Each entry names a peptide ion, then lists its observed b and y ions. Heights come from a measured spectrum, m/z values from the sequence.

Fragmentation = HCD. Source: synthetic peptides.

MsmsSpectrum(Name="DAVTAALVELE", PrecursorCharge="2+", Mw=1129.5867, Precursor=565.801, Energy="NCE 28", ms2=[(148.06, 100, "y1"), (187.07, 44, "b2"), (261.14, 81, "y2"), (286.14, 23, "b3"), (387.19, 10, "b4"), (390.19, 11, "y3"), (458.22, 8, "b5"), (489.26, 13, "y4"), (529.26, 43, "b6"), (602.34, 8, "y5"), (642.35, 46, "b7"), (741.41, 27, "b8"), (845.46, 4, "y8"), (870.46, 21, "b9")])

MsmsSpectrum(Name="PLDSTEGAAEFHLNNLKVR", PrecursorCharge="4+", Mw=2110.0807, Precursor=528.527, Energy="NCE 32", ms2=[(175.12, 16, "y1"), (211.14, 20, "b2"), (274.19, 9, "y2"), (315.21, 3, "y5²⁺"), (326.17, 39, "b3"), (331.87, 7, "y8³⁺"), (372.23, 4, "y6²⁺"), (380.89, 11, "y9³⁺"), (402.28, 21, "y3"), (413.20, 11, "b4"), (423.91, 2, "y10³⁺"), (428.77, 11, "y7²⁺"), (447.59, 13, "y11³⁺"), (471.27, 8, "y12³⁺"), (490.27, 7, "y13³⁺"), (497.30, 53, "y8²⁺"), (514.25, 14, "b5"), (515.37, 6, "y4"), (570.84, 43, "y9²⁺"), (628.28, 3, "b12²⁺"), (629.41, 10, "y5"), (634.32, 2, "y17³⁺"), (635.36, 31, "y10²⁺"), (643.29, 5, "b6"), (670.88, 65, "y11²⁺"), (700.31, 15, "b7"), (706.39, 23, "y12²⁺"), (734.90, 100, "y13²⁺"), (743.45, 33, "y6"), (771.35, 7, "b8"), (799.43, 31, "y14²⁺"), (842.39, 3, "b9"), (849.95, 12, "y15²⁺"), (855.41, 2, "b16²⁺"), (856.54, 40, "y7"), (893.47, 10, "y16²⁺"), (950.98, 7, "y17²⁺"), (971.43, 3, "b10"), (993.60, 16, "y8"), (1140.66, 7, "y9"), (1269.71, 2, "y10"), (1340.74, 1, "y11")])

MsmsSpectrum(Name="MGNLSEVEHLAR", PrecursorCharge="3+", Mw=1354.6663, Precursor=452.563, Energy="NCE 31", ms2=[(175.12, 24, "y1"), (189.07, 37, "b2"), (246.16, 35, "y2"), (248.65, 23, "y4²⁺"), (303.11, 37, "b3"), (313.17, 6, "y5²⁺"), (359.24, 42, "y3"), (362.71, 23, "y6²⁺"), (416.20, 2, "b4"), (427.23, 15, "y7²⁺"), (470.75, 70, "y8²⁺"), (496.30, 82, "y4"), (527.29, 29, "y9²⁺"), (584.31, 6, "y10²⁺"), (612.82, 23, "y11²⁺"), (625.34, 90, "y5"), (724.41, 74, "y6"), (853.45, 52, "y7"), (940.48, 100, "y8"), (1053.57, 10, "y9")])

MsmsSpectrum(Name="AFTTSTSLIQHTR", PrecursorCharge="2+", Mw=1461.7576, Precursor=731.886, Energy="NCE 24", ms2=[(175.12, 9, "y1"), (219.11, 26, "b2"), (276.17, 17, "y2"), (320.16, 15, "b3"), (413.23, 27, "y3"), (421.21, 5, "b4"), (521.79, 16, "y9²⁺"), (541.28, 52, "y4"), (572.31, 37, "y10²⁺"), (622.83, 100, "y11²⁺"), (654.37, 39, "y5"), (696.37, 24, "y12²⁺"), (767.45, 22, "y6"), (809.40, 5, "b8"), (854.48, 53, "y7"), (922.49, 7, "b9"), (955.53, 54, "y8"), (1042.56, 57, "y9"), (1143.61, 36, "y10"), (1187.61, 9, "b11"), (1244.66, 29, "y11"), (1288.65, 9, "b12")])

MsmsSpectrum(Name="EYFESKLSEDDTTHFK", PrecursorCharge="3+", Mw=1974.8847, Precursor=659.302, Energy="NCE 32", ms2=[(147.11, 28, "y1"), (266.65, 2, "y4²⁺"), (293.11, 36, "b2"), (294.18, 61, "y2"), (317.17, 9, "y5²⁺"), (374.68, 9, "y6²⁺"), (431.24, 43, "y3"), (440.18, 4, "b3"), (496.72, 5, "y8²⁺"), (532.29, 27, "y4"), (540.24, 7, "y9²⁺"), (596.78, 7, "y10²⁺"), (633.34, 47, "y5"), (660.83, 30, "y11²⁺"), (704.34, 90, "y12²⁺"), (748.36, 41, "y6"), (768.86, 46, "y13²⁺"), (842.40, 68, "y14²⁺"), (863.39, 53, "y7"), (915.40, 4, "b15²⁺"), (923.93, 4, "y15²⁺"), (992.43, 29, "y8"), (1079.46, 100, "y9"), (1192.55, 59, "y10"), (1320.64, 4, "y11"), (1407.68, 4, "y12")])

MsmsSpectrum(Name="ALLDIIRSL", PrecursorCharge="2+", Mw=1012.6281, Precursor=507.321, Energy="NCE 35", ms2=[(185.13, 39, "b2"), (219.13, 2, "y2"), (298.21, 4, "b3"), (375.24, 12, "y3"), (413.24, 7, "b4"), (488.32, 33, "y4"), (526.32, 1, "b5"), (601.40, 49, "y5"), (716.43, 100, "y6"), (795.51, 1, "b7"), (829.51, 88, "y7"), (942.60, 2, "y8")])

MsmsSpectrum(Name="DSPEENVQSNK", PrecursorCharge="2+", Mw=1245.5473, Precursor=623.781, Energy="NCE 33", ms2=[(147.11, 4, "y1"), (203.07, 6, "b2"), (261.16, 4, "y2"), (348.19, 13, "y3"), (429.16, 1, "b4"), (476.25, 9, "y4"), (522.75, 100, "y9²⁺"), (566.27, 2, "y10²⁺"), (575.31, 5, "y5"), (689.36, 11, "y6"), (771.32, 1, "b7"), (818.40, 22, "y7"), (899.37, 1, "b8"), (947.44, 17, "y8"), (1044.50, 13, "y9")])

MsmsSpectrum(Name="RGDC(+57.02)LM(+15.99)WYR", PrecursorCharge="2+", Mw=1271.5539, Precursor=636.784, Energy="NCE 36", ms2=[(175.12, 100, "y1"), (214.13, 7, "b2"), (301.64, 5, "b5²⁺"), (329.16, 88, "b3"), (338.18, 14, "y2"), (375.16, 5, "b6²⁺"), (489.19, 20, "b4"), (524.26, 19, "y3"), (602.27, 34, "b5"), (671.30, 1, "y4"), (749.31, 27, "b6"), (935.39, 10, "b7"), (944.41, 6, "y6"), (1098.45, 5, "b8"), (1116.46, 6, "y8")])

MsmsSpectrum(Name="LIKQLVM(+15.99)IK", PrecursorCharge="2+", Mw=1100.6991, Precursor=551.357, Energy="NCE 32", ms2=[(147.11, 11, "y1"), (227.18, 15, "b2"), (260.20, 7, "y2"), (355.27, 2, "b3"), (407.23, 13, "y3"), (421.76, 2, "b7²⁺"), (438.27, 100, "y7²⁺"), (483.33, 9, "b4"), (494.81, 19, "y8²⁺"), (506.30, 15, "y4"), (596.41, 3, "b5"), (619.38, 26, "y5"), (695.48, 2, "b6"), (747.44, 41, "y6"), (842.52, 3, "b7"), (875.54, 45, "y7"), (955.60, 1, "b8"), (988.62, 2, "y8")])

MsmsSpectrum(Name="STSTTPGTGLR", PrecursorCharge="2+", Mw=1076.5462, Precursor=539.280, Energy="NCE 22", ms2=[(175.12, 1, "y1"), (189.09, 33, "b2"), (276.12, 3, "b3"), (300.68, 4, "y6²⁺"), (345.22, 3, "y3"), (351.20, 4, "y7²⁺"), (377.17, 4, "b4"), (445.24, 14, "y9²⁺"), (478.21, 14, "b5"), (495.76, 3, "y10²⁺"), (503.29, 3, "y5"), (600.35, 100, "y6"), (701.39, 17, "y7"), (802.44, 10, "y8"), (889.47, 25, "y9")])

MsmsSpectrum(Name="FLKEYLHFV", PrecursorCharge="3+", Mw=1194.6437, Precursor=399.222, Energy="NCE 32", ms2=[(118.09, 29, "y1"), (261.16, 15, "b2"), (265.15, 72, "y2"), (402.21, 100, "y3"), (466.26, 9, "b7²⁺"), (468.25, 34, "y7²⁺"), (518.30, 18, "b4"), (524.79, 9, "y8²⁺"), (678.36, 19, "y5"), (681.36, 13, "b5"), (794.44, 21, "b6"), (807.40, 44, "y6"), (931.50, 6, "b7"), (935.50, 16, "y7")])

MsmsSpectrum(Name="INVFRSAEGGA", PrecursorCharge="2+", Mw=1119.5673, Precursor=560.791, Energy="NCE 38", ms2=[(228.13, 100, "b2"), (327.20, 13, "b3"), (647.31, 78, "y7"), (794.38, 91, "y8"), (893.45, 42, "y9"), (1007.49, 19, "y10")])

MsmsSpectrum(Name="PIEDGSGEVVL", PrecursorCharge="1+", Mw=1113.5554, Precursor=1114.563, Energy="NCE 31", ms2=[(211.14, 24, "b2"), (340.19, 38, "b3"), (455.21, 63, "b4"), (512.24, 11, "b5"), (599.27, 19, "b6"), (785.33, 100, "b8"), (884.40, 71, "b9"), (983.47, 27, "b10")])